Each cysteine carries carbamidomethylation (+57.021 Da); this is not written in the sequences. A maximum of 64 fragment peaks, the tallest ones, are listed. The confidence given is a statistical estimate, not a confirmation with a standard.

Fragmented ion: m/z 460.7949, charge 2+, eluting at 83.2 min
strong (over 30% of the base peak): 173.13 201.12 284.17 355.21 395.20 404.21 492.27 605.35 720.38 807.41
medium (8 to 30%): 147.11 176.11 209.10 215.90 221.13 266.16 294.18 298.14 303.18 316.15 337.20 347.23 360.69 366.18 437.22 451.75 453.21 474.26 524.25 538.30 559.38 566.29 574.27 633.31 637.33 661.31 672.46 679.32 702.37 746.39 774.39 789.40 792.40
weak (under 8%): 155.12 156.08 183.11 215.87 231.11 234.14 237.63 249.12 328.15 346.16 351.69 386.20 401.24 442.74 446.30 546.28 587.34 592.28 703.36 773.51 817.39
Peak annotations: 147.11 y1, 234.14 y2, 347.23 y3, 446.30 y4, 559.38 y5, 672.46 y6, 773.51 y7, 249.12 b2, 231.11 b2-H2O, 221.13 a2
Plausible peptides:
  FTILVLSK: strong, 90%
Error: +1.1 ppm | Intensity explained: 10% | Bond coverage: 7 of 7 | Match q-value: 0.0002 | Taxon: Bos taurus

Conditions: Material from Bos taurus was analysed. Holstein bull calves were fed a high or moderate plane of nutrition for the first 12 weeks of life. Testes parenchyma proteomes were compared to see how early life nutrition affects testicular development. Conditions of this sample: material: testes parenchyma. The sample was digested using trypsin. MS/MS on Q Exactive, fragmentation by HCD.